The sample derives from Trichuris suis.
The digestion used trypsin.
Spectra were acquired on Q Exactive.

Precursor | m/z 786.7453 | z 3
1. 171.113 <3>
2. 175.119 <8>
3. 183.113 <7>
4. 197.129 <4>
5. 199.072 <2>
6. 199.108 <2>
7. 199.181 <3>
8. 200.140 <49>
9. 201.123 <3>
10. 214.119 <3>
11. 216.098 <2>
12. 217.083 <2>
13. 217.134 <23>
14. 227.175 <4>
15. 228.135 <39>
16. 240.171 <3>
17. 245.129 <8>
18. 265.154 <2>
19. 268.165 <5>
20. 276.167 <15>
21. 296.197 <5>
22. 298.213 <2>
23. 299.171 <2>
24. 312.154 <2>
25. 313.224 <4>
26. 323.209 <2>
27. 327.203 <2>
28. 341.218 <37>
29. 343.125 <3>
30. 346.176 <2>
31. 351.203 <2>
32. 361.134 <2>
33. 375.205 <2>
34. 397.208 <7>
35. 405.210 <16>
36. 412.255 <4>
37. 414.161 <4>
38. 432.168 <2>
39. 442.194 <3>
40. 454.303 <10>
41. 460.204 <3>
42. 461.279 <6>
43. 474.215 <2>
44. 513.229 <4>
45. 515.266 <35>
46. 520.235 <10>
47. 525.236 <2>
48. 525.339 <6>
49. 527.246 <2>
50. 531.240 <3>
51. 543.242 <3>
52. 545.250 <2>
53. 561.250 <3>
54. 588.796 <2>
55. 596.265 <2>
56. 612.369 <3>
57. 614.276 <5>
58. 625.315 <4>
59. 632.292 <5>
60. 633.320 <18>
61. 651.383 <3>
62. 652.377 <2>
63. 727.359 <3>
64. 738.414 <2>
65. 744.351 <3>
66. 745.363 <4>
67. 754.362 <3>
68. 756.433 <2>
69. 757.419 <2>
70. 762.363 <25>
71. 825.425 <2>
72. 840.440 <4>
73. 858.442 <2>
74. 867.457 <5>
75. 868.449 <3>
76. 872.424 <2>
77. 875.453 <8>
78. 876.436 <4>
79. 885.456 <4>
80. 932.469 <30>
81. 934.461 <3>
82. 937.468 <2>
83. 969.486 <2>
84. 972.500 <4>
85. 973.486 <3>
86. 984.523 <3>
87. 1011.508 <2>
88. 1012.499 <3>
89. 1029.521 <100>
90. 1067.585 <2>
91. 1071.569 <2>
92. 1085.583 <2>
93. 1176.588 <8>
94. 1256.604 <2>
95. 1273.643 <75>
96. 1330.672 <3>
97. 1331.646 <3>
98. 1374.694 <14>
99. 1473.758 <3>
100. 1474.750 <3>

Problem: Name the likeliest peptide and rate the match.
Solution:
#1 NILIASGSEVTPFPGIEIDETR - 0.99

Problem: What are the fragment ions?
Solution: 171.113 = internal-GI | 175.119 = y1 | 183.113 = internal-VT-H2O | 199.072 = internal-SE-H2O | 199.108 = internal-TP | 199.181 = internal-IL-CO | 200.140 = a2 | 201.123 = internal-VT | 216.098 = internal-ASG | 217.083 = internal-SE | 217.134 = internal-PF-CO | 227.175 = internal-IL | 228.135 = b2 | 245.129 = internal-PF | 268.165 = internal-PGI | 276.167 = y2 | 298.213 = internal-LIA | 313.224 = a3 | 323.209 = b3-H2O | 341.218 = b3 | 346.176 = internal-TPF | 361.134 = internal-SGSE | 397.208 = internal-PGIE | 405.210 = y3 | 454.303 = b4 | 515.266 = y9^2 | 520.235 = y4 | 525.339 = b5 | 588.796 = y10^2 | 612.369 = b6 | 625.315 = internal-PGIEID | 633.320 = y5 | 651.383 = b7-H2O | 738.414 = b8-H2O | 744.351 = y6-H2O | 756.433 = b8 | 762.363 = y6 | 867.457 = b9-H2O | 868.449 = b9-NH3 | 875.453 = y7 | 932.469 = y8 | 1011.508 = y9-H2O | 1012.499 = y9-NH3 | 1029.521 = y9 | 1067.585 = b11-H2O | 1085.583 = b11 | 1176.588 = y10 | 1256.604 = y11-NH3 | 1273.643 = y11 | 1374.694 = y12 | 1473.758 = y13 | 1474.750 = y13 M+1

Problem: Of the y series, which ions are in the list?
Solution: y1, y2, y3, y4, y5, y6, y7, y8, y9, y10, y11, y12 and y13.

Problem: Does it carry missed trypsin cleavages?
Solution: None present.